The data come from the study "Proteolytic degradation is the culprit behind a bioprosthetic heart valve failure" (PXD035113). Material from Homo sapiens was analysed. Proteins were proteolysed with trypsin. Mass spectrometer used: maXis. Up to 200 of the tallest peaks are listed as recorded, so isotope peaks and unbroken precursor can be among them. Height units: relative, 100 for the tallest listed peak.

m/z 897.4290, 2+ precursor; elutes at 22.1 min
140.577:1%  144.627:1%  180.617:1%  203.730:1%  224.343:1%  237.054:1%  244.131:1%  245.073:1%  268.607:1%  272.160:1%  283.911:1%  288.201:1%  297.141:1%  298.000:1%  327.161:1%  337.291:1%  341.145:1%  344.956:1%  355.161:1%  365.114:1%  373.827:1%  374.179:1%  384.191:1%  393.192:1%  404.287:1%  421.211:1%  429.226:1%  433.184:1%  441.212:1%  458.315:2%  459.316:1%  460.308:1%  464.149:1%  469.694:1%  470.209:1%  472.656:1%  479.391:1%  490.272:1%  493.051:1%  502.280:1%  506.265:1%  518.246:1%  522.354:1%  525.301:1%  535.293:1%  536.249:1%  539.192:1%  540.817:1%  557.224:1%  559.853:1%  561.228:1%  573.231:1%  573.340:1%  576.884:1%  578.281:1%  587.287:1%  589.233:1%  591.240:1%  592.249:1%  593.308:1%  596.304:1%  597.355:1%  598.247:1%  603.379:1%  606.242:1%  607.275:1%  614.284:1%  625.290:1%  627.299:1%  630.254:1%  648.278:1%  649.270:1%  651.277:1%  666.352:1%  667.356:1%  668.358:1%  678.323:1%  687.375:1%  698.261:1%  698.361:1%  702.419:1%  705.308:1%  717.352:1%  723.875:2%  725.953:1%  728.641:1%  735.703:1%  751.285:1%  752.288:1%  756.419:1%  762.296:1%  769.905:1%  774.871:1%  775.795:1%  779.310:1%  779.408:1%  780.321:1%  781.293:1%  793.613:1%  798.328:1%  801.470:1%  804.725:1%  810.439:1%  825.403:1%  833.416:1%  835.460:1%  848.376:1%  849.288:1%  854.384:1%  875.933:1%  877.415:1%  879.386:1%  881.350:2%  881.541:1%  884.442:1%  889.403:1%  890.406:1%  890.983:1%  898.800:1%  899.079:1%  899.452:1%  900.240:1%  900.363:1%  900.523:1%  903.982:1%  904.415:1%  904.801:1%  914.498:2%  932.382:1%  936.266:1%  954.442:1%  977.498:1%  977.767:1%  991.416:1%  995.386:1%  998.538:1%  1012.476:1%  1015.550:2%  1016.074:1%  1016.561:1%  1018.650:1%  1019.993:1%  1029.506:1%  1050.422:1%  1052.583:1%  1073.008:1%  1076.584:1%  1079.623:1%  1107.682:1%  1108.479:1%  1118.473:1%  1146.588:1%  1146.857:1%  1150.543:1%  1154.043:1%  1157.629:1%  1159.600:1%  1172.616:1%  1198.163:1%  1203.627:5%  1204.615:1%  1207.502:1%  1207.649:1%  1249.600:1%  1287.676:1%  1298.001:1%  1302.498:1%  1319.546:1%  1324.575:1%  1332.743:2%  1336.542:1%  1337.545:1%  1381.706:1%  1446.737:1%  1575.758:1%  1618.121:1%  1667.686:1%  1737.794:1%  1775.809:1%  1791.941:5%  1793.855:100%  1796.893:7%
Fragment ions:
y2 288.20
y4 458.32
y5 573.34
y6 687.38
y8 914.50
y9 1015.55
y10 1146.59
y11 1203.63
y12++ 666.35
y13 1446.74
y13++ 723.88
y14 1575.76
b5 591.24
b6 648.28
b7 779.31
b12 1336.54
y9-NH3 998.54
y11-H2O++ 593.31
b5-H2O 573.23
b6-H2O 630.25
b12-NH3 1319.55
precursor 1793.86
y4 iso1 459.32
y9 iso1 1016.56
b12 iso1 1337.55
Top hit: SMEDKGMTNINDGLLR 90%
Mods: none
Elemental formula: C72H124N22O27S2
Calculated mass: 1792.8448 Da
Precursor mass error: -0.7 ppm
Backbone bonds with an ion: 11 of 15
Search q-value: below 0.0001
Protein match: Inter-alpha-trypsin inhibitor heavy chain H3 (ITIH3, Q06033)
Position in protein: 353-368
Species: Homo sapiens
Measured neutral mass: 1792.843 Da